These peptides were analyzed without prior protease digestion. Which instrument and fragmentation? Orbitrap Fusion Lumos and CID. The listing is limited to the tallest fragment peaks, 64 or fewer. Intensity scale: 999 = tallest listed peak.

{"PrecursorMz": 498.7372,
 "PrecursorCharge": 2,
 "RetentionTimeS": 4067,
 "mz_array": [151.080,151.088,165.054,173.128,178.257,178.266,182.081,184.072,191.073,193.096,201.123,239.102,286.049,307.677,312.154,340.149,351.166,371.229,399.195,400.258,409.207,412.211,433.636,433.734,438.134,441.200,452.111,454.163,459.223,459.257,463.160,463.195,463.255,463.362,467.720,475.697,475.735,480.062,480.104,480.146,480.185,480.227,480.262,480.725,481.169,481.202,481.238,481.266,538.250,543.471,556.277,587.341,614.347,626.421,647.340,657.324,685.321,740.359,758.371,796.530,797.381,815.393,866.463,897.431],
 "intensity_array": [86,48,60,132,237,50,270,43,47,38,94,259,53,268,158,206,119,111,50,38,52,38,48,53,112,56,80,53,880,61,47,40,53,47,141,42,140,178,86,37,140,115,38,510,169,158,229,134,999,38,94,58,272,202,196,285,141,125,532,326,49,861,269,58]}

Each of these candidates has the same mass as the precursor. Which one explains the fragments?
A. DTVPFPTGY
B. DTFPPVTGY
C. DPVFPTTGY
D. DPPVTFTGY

C, peptide DPVFPTTGY. Looking at matched b and y ions, we get 6 for A, 6 for B, 12 for C and 7 for D.

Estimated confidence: 0.99
Fragment ions: 182.081: y1; 239.102: y2; 312.154: b3; 340.149: y3; 441.200: y4; 459.223: b4; 538.250: y5; 556.277: b5; 657.324: b6; 685.321: y6; 740.359: b7-H2O; 758.371: b7; 797.381: b8-H2O; 815.393: b8